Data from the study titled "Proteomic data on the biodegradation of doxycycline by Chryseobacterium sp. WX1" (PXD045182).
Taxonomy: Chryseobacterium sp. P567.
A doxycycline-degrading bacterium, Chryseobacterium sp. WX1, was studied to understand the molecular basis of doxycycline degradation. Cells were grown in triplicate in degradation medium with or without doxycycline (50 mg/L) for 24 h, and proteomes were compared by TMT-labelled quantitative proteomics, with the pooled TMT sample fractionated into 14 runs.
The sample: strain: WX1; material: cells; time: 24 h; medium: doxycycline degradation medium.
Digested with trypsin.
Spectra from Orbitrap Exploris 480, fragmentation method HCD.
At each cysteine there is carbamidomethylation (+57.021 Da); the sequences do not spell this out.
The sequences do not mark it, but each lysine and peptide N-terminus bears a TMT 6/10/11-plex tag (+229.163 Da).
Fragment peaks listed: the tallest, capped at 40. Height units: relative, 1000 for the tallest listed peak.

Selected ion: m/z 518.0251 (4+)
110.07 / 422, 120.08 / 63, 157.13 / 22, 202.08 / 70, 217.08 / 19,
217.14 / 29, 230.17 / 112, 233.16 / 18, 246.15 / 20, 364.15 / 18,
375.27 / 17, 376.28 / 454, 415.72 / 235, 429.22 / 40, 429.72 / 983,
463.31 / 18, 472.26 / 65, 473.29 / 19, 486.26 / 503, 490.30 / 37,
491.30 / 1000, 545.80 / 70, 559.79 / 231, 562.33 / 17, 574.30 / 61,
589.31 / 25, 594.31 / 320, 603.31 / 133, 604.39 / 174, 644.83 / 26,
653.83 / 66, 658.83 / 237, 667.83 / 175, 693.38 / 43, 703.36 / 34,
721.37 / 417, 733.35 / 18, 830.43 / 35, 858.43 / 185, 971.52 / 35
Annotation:
- y1, 376.28
- y2, 491.30
- y2++, 246.15
- y3, 604.39
- b3, 574.30
- b4, 721.37
- b5, 858.43
- b5++, 429.72
- b6, 971.52
- b6++, 486.26
- b7++, 559.79
- b8++, 603.31
- b9++, 667.83
- b10++, 733.35
- y2-H2O, 473.29
- b4-H2O, 703.36
- b8-H2O++, 594.31
- b9-H2O++, 658.83
- a4, 693.38
- a5, 830.43
- internal ES, 217.08
- internal ESF, 364.15
- imm H, 110.07
- imm F, 120.08
- intact tag, 230.17
Proposed sequence: QESFHLFSEMIDK
Probability correct: 0.99
PTMs: only the fixed ones; Precursor error: +0.4 ppm; Measured neutral mass: 2068.071 Da; Order not shown by the fragments: Q1-S3